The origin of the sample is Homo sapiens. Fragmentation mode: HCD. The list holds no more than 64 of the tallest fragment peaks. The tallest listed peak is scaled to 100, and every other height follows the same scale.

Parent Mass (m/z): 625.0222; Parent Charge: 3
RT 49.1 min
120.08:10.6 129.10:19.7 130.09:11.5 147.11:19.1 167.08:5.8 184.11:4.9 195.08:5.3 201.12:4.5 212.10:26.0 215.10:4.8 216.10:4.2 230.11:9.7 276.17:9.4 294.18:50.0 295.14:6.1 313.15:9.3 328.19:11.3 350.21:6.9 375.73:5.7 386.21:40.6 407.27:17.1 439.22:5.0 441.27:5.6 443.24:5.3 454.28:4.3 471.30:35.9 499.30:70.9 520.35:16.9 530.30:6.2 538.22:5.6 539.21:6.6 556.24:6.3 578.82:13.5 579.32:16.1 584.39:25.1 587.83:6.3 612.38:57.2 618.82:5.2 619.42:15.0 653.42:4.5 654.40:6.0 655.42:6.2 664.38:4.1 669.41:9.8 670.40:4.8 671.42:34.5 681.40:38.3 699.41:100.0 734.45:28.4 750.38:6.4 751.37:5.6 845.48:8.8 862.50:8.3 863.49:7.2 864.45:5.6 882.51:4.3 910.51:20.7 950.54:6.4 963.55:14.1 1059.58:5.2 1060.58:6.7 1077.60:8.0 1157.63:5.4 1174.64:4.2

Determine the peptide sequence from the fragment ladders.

Precursor: m/z 625.0222; charge: 3+; neutral mass: 1872.045 Da.

The y-ion series, read from the C-terminus, with a start of 19.018 (water plus a proton):
y1 147.11: +128.09 = K
y2 294.18: +147.07 = F
y3 407.27: +113.09 = L/I
y4 520.35: +113.08 = L/I
y5 619.42: +99.07 = V
y6 734.45: +115.03 = D
y7 862.50: +128.05 = Q
y8 963.55: +101.05 = T
y9 1077.60: +114.05 = N
y10 1174.64: +97.04 = P
Last y ion to MH+: 698.41 = a gap (residues unknown)

With a proton (1.007) as the starting point, the b ladder from the N-terminus reads:
b? 386.21: +385.20 = a gap (residues unknown)
b? 499.30: +113.09 = L/I
b? 612.38: +113.08 = L/I
b? 699.41: +87.03 = S
b? 910.51: +211.10 = a gap that may be N + P (this step gives no order)

Putting the steps together: <385.20>LLSPNTQDVLLFK. This is not a full sequence. L stands for leucine or isoleucine, which have the same mass.

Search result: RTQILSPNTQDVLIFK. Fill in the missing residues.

385.20 = RTQ (calculated 385.207)
Calculated mass 1872.047 Da; observed 1872.045 Da.

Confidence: near certain
Ions assigned:
| m/z | ion |
|---|---|
| 147.11 | y1 |
| 294.18 | y2 |
| 407.27 | y3 |
| 520.35 | y4 |
| 619.42 | y5 |
| 734.45 | y6 |
| 862.50 | y7 |
| 963.55 | y8 |
| 1077.60 | y9 |
| 1174.64 | y10 |
| 587.83 | y10++ |
| 386.21 | b3 |
| 499.30 | b4 |
| 612.38 | b5 |
| 699.41 | b6 |
| 350.21 | b6++ |
| 910.51 | b8 |
| 129.10 | y1-H2O |
| 130.09 | y1-NH3 |
| 276.17 | y2-H2O |
| 845.48 | y7-NH3 |
| 1059.58 | y9-H2O |
| 530.30 | y9-H2O++ |
| 578.82 | y10-H2O++ |
| 579.32 | y10-NH3++ |
| 681.40 | b6-H2O |
| 618.82 | b11-H2O++ |
| 471.30 | a4 |
| 584.39 | a5 |
| 671.42 | a6 |
| 184.11 | internal PN-CO |
| 201.12 | internal LS |
| 212.10 | internal PN |
| 215.10 | internal DV |
| 216.10 | internal NT |
| 230.11 | internal TQ |
| 295.14 | internal PNT-H2O |
| 313.15 | internal PNT |
| 328.19 | internal DVL |
| 441.27 | internal DVLI |
| 556.24 | internal PNTQD |
| 120.08 | imm. F |
| 1060.58 | y9-H2O isotope |